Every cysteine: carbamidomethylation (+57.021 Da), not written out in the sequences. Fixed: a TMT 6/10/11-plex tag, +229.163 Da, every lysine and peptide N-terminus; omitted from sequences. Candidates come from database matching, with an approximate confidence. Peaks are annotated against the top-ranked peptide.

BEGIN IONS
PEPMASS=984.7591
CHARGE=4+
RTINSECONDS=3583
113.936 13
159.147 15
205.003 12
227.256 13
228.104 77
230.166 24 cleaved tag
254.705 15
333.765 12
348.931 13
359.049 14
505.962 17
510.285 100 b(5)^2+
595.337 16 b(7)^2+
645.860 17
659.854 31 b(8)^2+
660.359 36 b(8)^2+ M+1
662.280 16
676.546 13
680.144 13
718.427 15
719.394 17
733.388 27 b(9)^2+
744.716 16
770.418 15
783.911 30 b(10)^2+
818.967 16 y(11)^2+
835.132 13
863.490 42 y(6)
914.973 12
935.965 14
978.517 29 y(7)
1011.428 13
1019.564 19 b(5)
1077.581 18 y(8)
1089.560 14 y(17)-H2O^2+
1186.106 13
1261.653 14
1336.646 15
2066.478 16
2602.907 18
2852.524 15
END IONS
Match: TKSEN(deam)GLEFTSSGSANTETTKVN(deam)GSLETK, 85%; alternatively none of these, 15%
PTMs: deamidation on N5 and deamidation on N23
Chemical formula: C156[13C]16H283N37[15N]4O62
Error: -15.2 ppm
Backbone bonds with an ion: 9 of 28
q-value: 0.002
Organism: Mus musculus
Precursor neutral mass: 3935.007 Da
Stretches of unproven order: T1-N5, G6-L7, S11-E18, T19-K21, G24-K29

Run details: The sample was taken from Mus musculus. Recorded for this sample: run type: fraction series; material: striatum; mixed conditions: vehicle + L-dopa and sitagliptin + L-dopa; fraction: fraction 03. Digestion protease: trypsin. Data were collected with HCD fragmentation on Orbitrap Exploris 240.